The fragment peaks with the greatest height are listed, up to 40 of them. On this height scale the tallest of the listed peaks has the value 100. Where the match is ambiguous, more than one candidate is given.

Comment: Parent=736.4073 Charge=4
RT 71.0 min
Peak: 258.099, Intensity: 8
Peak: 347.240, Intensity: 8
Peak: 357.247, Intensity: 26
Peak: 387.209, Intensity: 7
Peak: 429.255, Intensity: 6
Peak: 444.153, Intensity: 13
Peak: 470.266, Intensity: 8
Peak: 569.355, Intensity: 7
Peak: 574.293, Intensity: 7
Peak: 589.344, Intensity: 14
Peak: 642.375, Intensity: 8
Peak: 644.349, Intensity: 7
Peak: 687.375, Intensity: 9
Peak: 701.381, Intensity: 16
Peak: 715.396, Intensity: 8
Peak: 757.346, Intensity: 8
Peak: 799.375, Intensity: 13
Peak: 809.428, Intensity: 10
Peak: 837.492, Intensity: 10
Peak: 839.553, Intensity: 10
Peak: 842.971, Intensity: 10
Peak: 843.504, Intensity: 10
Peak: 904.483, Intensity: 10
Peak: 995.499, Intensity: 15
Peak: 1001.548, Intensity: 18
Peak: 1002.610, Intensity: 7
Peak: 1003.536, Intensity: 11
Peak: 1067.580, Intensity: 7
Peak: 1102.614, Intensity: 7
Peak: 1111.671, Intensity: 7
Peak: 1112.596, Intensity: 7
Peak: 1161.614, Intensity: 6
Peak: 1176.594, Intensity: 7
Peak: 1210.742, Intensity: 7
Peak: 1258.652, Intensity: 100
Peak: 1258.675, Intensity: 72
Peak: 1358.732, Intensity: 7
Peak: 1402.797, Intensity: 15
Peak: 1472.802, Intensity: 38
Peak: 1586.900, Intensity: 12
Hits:
#1 KLQGSKFDVVLADALVPC(+57.02)GELLSELLK: 0.90
Monoisotopic mass: 2941.6198 Da; Cleavages seen: 10 of 26; Residues whose order the peaks leave open: K1-K6, F7-D8, L11-D13, L15-V16, G19-L22, S23-K27
Matched peaks: 444.15 internal PC(+57.02)GE, 589.34 y5, 642.38 b6, 701.38 b13 2+, 842.97 b16 2+, 904.48 b8, 1001.55 y9, 1003.54 b9, 1102.61 b10, 1112.60 b21-NH3 2+, 1161.61 y10, 1258.68 y11, 1472.80 b14

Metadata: Protease: trypsin.